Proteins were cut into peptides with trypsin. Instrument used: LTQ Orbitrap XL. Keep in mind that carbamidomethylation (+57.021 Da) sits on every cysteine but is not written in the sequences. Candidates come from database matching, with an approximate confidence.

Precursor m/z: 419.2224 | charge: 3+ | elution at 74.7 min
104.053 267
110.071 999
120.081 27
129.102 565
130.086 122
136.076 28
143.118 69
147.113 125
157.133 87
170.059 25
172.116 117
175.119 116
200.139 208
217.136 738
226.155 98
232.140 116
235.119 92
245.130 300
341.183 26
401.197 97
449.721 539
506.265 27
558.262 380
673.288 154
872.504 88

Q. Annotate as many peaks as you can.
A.
m/z 175.12: y1 +R
m/z 232.14: y2 +G
m/z 558.26: y5 +PND
m/z 673.29: y6 +D
m/z 401.20: y7 2+ +K
m/z 449.72: y8 2+ +P
m/z 506.27: y9 2+ +L
m/z 245.13: b2 +ML
m/z 341.18: b6-NH3 2+
m/z 217.14: a2
m/z 226.16: int. PK
m/z 104.05: immonium M

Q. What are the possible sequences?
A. MLLPKDPNDGR, 90%

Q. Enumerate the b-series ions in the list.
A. b2.